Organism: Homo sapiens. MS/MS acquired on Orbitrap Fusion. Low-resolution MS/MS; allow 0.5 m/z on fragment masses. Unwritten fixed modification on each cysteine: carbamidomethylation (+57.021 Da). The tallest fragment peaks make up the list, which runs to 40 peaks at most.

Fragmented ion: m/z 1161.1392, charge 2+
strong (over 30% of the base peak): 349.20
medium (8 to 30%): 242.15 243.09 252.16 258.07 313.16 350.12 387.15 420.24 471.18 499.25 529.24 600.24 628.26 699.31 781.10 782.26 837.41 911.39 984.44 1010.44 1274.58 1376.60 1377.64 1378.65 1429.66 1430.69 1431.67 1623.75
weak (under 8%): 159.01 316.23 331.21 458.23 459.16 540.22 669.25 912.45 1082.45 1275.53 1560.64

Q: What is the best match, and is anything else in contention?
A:
#1 AAVAWEAGK[+8.0142]PLSIEEIEVAPPK[+8.0142]	very high, 99%

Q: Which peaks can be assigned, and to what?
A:
- y2 +PK[+8.0142], 252.16
- y3 +P, 349.20
- y4 +A, 420.24
- y13, 1429.66
- b3 +AAV, 242.15
- b4 +A, 313.16
- b5 +W, 499.25
- b6 +E, 628.26
- b7 +A, 699.31
- b15, 1560.64
- b15++, 781.10
- b16++ +I, 837.41
- y3-H2O, 331.21
- a5, 471.18
- a6, 600.24
- imm W, 159.01
- y3 13C, 350.12
- y13 13C, 1430.69

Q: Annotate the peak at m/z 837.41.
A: Ion b16++ is the peak at m/z 837.41: the first 16 residues (AAVAWEAGKPLSIEEI), charge 2+.